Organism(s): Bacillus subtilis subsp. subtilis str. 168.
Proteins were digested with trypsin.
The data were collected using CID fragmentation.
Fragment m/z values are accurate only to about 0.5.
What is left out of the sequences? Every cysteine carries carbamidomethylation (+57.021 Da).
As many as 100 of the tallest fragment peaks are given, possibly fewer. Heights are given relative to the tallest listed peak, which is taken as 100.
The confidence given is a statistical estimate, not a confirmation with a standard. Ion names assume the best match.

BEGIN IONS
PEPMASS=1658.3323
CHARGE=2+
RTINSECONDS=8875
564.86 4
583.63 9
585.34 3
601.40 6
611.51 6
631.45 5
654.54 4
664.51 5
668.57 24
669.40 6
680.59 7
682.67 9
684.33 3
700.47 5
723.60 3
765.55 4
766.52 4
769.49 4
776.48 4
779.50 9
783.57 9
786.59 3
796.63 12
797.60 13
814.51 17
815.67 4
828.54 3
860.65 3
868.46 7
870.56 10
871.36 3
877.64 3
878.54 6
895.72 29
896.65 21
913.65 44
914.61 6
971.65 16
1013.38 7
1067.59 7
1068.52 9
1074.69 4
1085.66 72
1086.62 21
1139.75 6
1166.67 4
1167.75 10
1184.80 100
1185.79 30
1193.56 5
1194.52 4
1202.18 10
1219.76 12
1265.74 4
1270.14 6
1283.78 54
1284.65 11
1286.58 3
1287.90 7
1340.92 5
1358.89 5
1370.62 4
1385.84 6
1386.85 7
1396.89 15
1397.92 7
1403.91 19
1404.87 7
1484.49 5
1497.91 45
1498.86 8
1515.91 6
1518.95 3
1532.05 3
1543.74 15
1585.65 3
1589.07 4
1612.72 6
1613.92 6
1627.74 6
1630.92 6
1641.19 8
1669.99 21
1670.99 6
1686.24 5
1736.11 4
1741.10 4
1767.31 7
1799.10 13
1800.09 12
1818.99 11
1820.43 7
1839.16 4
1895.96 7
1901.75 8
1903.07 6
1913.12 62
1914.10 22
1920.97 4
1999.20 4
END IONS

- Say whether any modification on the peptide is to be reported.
  None to report.

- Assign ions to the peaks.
  611.51 y5 | 668.57 y6 | 783.57 y7 | 870.56 y8 | 971.65 y9 | 1085.66 y10 | 1184.80 y11 | 1283.78 y12 | 1396.89 y13 | 1497.91 y14 | 1669.99 y16 | 1799.10 y17 | 1913.12 y18 | 1202.18 y22++ | 1543.74 y29++ | 601.40 b6 | 700.47 b7 | 814.51 b8 | 913.65 b9 | 1403.91 b13 | 1818.99 b17 | 765.55 y7-H2O | 1067.59 y10-H2O | 1166.67 y11-H2O | 1167.75 y11-NH3 | 1265.74 y12-H2O | 1895.96 y18-NH3 | 682.67 b7-H2O | 796.63 b8-H2O | 797.60 b8-NH3 | 895.72 b9-H2O | 1139.75 b11-H2O | 1287.90 b12-NH3 | 1385.84 b13-H2O | 1386.85 b13-NH3 | 1903.07 b18-NH3 | 786.59 a8 | 669.40 y6 isotope | 815.67 b8 isotope | 914.61 b9 isotope | 1086.62 y10 isotope | 1185.79 y11 isotope | 1284.65 y12 isotope | 1397.92 y13 isotope | 1404.87 b13 isotope | 1498.86 y14 isotope | 1670.99 y16 isotope | 1800.09 y17 isotope | 1914.10 y18 isotope

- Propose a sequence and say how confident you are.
  TETGLVVNVPFFVNEGDTLVVNTSDGSYVSR
ID confidence: 90%

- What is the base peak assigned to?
  Peak m/z 1184.80 -> y11: the last 11 residues (VNTSDGSYVSR), charge 1+.

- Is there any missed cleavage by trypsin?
  Zero missed sites.

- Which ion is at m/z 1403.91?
  m/z 1403.91 is labelled b13, which refers to the first 13 residues (TETGLVVNVPFFV), charge 1+.

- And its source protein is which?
  Elongation factor P (efp, P49778), residues 154 to 184.